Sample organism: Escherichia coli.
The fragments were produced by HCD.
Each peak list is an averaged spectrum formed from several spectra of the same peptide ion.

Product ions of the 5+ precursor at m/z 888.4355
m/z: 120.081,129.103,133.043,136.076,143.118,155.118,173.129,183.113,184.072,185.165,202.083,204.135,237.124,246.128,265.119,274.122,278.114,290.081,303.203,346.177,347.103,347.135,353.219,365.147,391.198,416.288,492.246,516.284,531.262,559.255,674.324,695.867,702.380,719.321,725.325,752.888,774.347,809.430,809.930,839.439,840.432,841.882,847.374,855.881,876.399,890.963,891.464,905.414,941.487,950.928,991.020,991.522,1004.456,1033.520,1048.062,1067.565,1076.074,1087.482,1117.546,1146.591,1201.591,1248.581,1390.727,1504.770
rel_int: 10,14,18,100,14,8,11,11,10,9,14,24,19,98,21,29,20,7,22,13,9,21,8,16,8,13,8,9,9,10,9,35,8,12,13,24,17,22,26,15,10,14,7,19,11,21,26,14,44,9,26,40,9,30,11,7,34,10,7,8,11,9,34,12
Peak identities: 120.081 is immonium F | 129.103 is y1-H2O | 133.043 is a1 | 136.076 is immonium Y | 204.135 is y2 | 237.124 is TY-CO internal | 246.128 is a2 | 265.119 is TY internal | 274.122 is b2 | 290.081 is C(cam)E internal | 303.203 is y3 | 347.103 is C(cam)EG internal | 391.198 is YLN internal | 416.288 is y4 | 492.246 is TYLN internal | 531.262 is a5 | 559.255 is b5 | 695.867 is y13²⁺ | 702.380 is y7 | 752.888 is y14²⁺ | 774.347 is b14²⁺ | 809.430 is y15²⁺ | 809.930 is y15²⁺ isotope | 839.439 is y8 | 840.432 is y8 isotope | 847.374 is b15-NH3²⁺ | 855.881 is b15²⁺ | 890.963 is y16²⁺ | 891.464 is y16²⁺ isotope | 905.414 is b16²⁺ | 941.487 is y17²⁺ | 991.020 is y18²⁺ | 991.522 is y18²⁺ isotope | 1033.520 is y10 | 1067.565 is y20-NH3²⁺ | 1076.074 is y20²⁺ | 1201.591 is b11 | 1390.727 is y13 | 1504.770 is y14
Sequence: C(cam)IN(deam)GITANKEVC(cam)EGYVYN(deam)SIGIVTYLNPFIGHHNGDIVGK
Est. probability: 95%
Close rivals: -
Modified residues: carbamidomethylation on C1, deamidation on N3, carbamidomethylation on C12 and deamidation on N18
Formula: C197H301N51O62S2
Calculated monoisotopic mass: 4437.1410 Da
Matched intensity: 76%
Bond coverage: 19 of 39
Protein match: Aspartate ammonia-lyase (aspA, P0AC38)
Residues: 390-429
Taxon: Escherichia coli
Residues the ladder does not order: C1-I2, N3-I5, T6-V11, C12-G14, Y17-I20, G21-I22, P28-I30, G31-H32, N34-D36, G39-K40